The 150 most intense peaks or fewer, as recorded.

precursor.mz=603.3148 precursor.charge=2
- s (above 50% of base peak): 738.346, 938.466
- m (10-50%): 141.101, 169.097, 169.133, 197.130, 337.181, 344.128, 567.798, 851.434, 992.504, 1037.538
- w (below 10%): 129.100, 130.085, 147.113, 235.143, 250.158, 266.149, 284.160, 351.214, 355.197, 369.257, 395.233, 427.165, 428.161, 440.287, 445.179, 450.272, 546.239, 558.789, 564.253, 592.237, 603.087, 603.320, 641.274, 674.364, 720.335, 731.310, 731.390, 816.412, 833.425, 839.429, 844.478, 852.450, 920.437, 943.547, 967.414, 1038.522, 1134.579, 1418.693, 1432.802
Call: APVSLPMDTFK (almost certain)
Mods: none
Chemical formula: C55H88N12O16S
Calculated monoisotopic mass: 1204.6162 Da
Precursor error: -1.0 ppm
Explained intensity: 79%
Cleavages seen: 7 of 10
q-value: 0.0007
Protein: aminobutyraldehyde dehydrogenase (LOC101506136, A0A1S2YRM0)
Position in protein: 134-144
Observed mass: 1204.615 Da
Residues the ladder does not order: P6-D8, T9-F10
Assigned peaks: 738.35: y6 | 938.47: y8 | 1037.54: y9 | 169.10: b2 | 567.80: y10(2+) | 141.10: a2 | 344.13: int(PMD) | 169.13: int(PV-CO) | 851.43: y7 | 337.18: b4-H2O | 197.13: int(PV) | 355.20: b4 | 395.23: y3 | 603.32: precursor(2+) | 147.11: y1 | 266.15: int(PVS-H2O) | 284.16: int(PVS) | 720.34: y6-H2O | 130.09: y1-NH3 | 250.16: b3-H2O | 558.79: y10-H2O(2+) | 833.43: y7-H2O | 445.18: int(PMDT) | 450.27: b5-H2O | 1134.58: y10

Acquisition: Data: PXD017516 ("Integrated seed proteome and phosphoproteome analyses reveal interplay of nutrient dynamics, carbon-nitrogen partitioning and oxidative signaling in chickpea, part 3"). Sample origin: Cicer arietinum. Proteins were proteolysed with trypsin. The experiment used TripleTOF 6600 as its mass spectrometer.